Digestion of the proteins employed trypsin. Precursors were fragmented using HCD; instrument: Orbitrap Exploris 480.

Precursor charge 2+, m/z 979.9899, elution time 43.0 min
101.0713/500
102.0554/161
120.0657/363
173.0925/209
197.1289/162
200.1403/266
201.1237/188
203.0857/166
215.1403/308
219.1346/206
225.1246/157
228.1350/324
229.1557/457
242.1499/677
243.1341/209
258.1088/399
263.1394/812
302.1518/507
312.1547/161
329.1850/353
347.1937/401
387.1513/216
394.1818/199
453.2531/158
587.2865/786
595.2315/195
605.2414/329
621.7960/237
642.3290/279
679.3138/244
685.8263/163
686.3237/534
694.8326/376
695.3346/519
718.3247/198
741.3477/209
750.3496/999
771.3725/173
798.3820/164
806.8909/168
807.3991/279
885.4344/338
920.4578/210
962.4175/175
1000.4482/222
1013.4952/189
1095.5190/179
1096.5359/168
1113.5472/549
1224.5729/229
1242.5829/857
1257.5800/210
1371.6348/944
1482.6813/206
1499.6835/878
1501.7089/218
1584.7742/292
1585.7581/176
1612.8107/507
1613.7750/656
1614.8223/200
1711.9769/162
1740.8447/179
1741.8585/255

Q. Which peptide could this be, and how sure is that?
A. ELDEEIRDLEEQIQVT
Probability correct: 0.90
Lower-ranked matches: -

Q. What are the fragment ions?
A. 101.0713 [Q immonium]; 102.0554 [a1]; 120.0657 [y1]; 200.1403 [int. QV-CO]; 201.1237 [y2-H2O]; 215.1403 [a2]; 219.1346 [y2]; 225.1246 [b2-H2O]; 228.1350 [int. QV]; 242.1499 [int. QI]; 243.1341 [b2]; 258.1088 [int. EQ]; 329.1850 [y3-H2O]; 347.1937 [y3]; 387.1513 [int. EEQ]; 621.7960 [b10^2]; 686.3237 [b11^2]; 741.3477 [b12-H2O^2]; 750.3496 [b12^2]; 798.3820 [b13-NH3^2]; 806.8909 [b13^2]; 807.3991 [b13^2 isotope]; 885.4344 [b7]; 920.4578 [b15^2]; 1000.4482 [b8]; 1095.5190 [b9-H2O]; 1096.5359 [b9-NH3]; 1113.5472 [b9]; 1224.5729 [b10-H2O]; 1242.5829 [b10]; 1371.6348 [b11]; 1482.6813 [b12-NH3]; 1499.6835 [b12]; 1584.7742 [y13-NH3]; 1740.8447 [b14]; 1741.8585 [b14 isotope]

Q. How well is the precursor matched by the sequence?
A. The deviation from the calculated m/z of 979.9813 is +8.8 ppm.

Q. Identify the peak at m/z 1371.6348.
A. Assignment for m/z 1371.6348: b11, i.e. the first 11 residues (ELDEEIRDLEE), charge 1+.

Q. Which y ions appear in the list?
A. y1, y2 and y3.

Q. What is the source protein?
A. Serine--tRNA ligase (serS, A0A1M5ALT7, Desulfofundulus australicus), residues 84 to 99 (other genes whose proteins hold it: 1).